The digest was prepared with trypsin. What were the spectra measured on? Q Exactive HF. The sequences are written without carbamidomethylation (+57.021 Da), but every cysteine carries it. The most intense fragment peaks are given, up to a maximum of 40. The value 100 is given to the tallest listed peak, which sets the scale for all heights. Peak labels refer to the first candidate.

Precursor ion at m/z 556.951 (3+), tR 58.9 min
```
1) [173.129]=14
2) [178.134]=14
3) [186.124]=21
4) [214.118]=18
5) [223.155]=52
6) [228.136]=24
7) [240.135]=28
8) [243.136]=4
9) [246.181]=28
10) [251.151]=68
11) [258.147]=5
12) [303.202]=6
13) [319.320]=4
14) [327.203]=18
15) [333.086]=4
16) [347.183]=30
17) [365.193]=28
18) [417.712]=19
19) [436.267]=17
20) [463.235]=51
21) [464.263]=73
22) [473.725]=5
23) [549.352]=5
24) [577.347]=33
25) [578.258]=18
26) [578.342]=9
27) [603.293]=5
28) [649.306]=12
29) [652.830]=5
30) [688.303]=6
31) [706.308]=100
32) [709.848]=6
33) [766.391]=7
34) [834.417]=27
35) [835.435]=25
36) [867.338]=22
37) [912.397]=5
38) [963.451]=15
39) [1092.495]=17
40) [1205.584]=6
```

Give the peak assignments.
246.181 = y2, 303.202 = y3, 463.235 = y4, 578.258 = y5, 649.306 = y6, 706.308 = y7, 834.417 = y8, 417.712 = y8++, 963.451 = y9, 1092.495 = y10, 1205.584 = y11, 603.293 = y11++, 652.830 = y12++, 709.848 = y13++, 766.391 = y14++, 251.151 = b2, 365.193 = b3, 464.263 = b4, 577.347 = b5, 835.435 = b7, 688.303 = y7-H2O, 473.725 = y9-NH3++, 347.183 = b3-H2O, 223.155 = a2, 436.267 = a4, 549.352 = a5, 186.124 = internal KG, 214.118 = internal NV, 228.136 = internal LN, 240.135 = internal EK-H2O, 243.136 = internal IE, 258.147 = internal EK, 327.203 = internal LNV, 333.086 = internal DCG

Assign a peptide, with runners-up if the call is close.
HLNVIEEKGADCGVK
Certainty: high
Alternative assignments: none

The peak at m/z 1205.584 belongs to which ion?
The peak at m/z 1205.584 belongs to y11, i.e. the last 11 residues (IEEKGADCGVK), charge 1+.

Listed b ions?
b2, b3, b4, b5 and b7.

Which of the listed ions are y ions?
y2, y3, y4, y5, y6, y7, y8, y9, y10, y11, y12, y13 and y14.